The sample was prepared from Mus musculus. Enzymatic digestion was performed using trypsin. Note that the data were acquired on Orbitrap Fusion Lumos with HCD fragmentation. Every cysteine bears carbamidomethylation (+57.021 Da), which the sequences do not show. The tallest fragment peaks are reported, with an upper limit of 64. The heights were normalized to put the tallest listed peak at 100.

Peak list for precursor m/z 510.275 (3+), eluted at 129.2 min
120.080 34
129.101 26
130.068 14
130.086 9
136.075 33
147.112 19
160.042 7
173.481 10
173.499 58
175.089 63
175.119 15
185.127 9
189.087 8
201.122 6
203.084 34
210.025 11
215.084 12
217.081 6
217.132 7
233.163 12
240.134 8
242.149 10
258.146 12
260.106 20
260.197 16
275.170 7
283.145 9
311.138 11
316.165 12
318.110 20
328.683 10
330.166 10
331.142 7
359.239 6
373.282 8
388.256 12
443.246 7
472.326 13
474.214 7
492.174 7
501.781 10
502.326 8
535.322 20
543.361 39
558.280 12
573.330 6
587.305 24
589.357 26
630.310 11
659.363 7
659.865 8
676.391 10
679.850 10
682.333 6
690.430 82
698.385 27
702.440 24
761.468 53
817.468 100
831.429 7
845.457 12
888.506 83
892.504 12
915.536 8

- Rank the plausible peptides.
  #1 SEKELPFYFLQK, 99%

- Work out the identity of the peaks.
  immonium F: 120.080
y1-H2O: 129.101
y1-NH3: 130.086
immonium Y: 136.075
y1: 147.112
a2: 189.087
b2: 217.081
y2-NH3: 258.146
y2: 275.170
y3: 388.256
b4: 474.214
y4: 535.322
b5: 587.305
y5: 698.385
b7: 831.429
y6: 845.457
Likely interfering peptide: MADLSELLK, 2+, precursor 510.28. Ions: b2 203.084, y2 260.197, b3 318.110, y3 373.282, y4 502.326, y5 589.357, y6 702.440, y7 817.468, y8 888.506